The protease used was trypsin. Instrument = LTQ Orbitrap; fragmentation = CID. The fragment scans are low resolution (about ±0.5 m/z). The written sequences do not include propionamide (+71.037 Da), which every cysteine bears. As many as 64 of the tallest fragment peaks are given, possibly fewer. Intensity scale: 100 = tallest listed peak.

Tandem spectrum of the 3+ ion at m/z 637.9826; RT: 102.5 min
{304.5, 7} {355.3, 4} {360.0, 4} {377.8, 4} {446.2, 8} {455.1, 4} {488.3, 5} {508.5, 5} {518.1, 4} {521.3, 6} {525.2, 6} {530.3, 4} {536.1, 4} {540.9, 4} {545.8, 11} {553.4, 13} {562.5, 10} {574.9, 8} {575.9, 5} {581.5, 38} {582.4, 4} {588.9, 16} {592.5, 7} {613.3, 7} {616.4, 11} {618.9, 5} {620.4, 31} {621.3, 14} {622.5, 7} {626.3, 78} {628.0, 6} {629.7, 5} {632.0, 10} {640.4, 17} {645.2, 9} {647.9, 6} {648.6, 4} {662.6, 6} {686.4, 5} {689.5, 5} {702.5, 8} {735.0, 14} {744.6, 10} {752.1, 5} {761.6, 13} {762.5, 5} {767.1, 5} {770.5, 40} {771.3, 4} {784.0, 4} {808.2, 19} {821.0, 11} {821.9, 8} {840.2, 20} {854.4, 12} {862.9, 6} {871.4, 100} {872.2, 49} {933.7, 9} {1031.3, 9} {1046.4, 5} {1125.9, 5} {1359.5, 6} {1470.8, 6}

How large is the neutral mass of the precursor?
The value is 1910.926 Da, the product of (m/z − 1.00728) and 3.

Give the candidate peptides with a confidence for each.
GITTYEAADHYAMDIIK [good]

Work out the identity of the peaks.
488.3 y4 | 521.3 b10-18(2+) | 530.3 b10(2+) | 536.1 b5 | 553.4 y9(2+) | 581.5 y15(3+) | 588.9 y10(2+) | 632.0 precursor-18(3+) | 761.6 y13-18(2+) or b14-18(2+) | 770.5 y13(2+) or b14(2+) | 821.0 y14(2+) | 871.4 y15(2+)

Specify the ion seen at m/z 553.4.
That's y9(2+) at m/z 553.4, in other words the last 9 residues (DHYAMDIIK), charge 2+.

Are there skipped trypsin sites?
Count: 0.